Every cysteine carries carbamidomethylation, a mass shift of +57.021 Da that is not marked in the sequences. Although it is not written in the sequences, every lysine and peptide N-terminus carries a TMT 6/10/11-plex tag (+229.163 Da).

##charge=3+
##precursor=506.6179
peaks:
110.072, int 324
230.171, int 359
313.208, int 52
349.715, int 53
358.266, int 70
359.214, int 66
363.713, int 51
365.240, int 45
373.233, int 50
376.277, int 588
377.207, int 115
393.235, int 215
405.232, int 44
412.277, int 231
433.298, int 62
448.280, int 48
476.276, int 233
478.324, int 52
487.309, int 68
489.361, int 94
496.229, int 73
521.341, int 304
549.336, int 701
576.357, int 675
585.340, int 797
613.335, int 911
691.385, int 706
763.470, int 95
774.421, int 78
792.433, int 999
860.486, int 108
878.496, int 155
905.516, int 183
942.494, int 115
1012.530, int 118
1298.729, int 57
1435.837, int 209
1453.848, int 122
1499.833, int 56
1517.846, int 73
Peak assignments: y1 +K at 376.277; y3 +AE at 576.357; y4 +D at 691.385; y5 +T at 792.433; y6 +L at 905.516; b1 +M(ox) at 377.207; b2 +V at 476.276; b3 +H at 613.335; b4(2+) +L at 363.713; b6 +TD at 942.494; y1-H2O at 358.266; y2-H2O at 487.309; y5-H2O at 774.421; b2-CH4SO at 412.277; b3-CH4SO at 549.336; b5-CH4SO at 763.470; b5-H2O(2+) at 405.232; b6-CH4SO at 878.496; a2 at 448.280; a3 at 585.340; parent at 1517.846; Imm-H at 110.072; cleaved tag at 230.171
Rank 1: M(ox)VHLTDAEK
Posterior probability: 0.99
Alternatives: none
PTMs: oxidation on M1 | Theoretical neutral mass: 1516.8325 Da | Error: -0.4 ppm | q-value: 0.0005 | Residues whose order the peaks leave open: A7-E8

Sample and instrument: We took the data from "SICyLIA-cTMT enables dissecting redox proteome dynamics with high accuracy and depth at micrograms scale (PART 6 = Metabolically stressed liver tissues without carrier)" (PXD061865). The sample material stems from Mus musculus. Conditions of this sample: strain: C57BL/6J background; material: liver; tmt channels: wild type and ob/ob mouse livers. Proteins were digested with trypsin. The data come from Orbitrap Fusion Lumos. Fragment m/z values are singly charged equivalents where a charge could be assigned, and as recorded otherwise.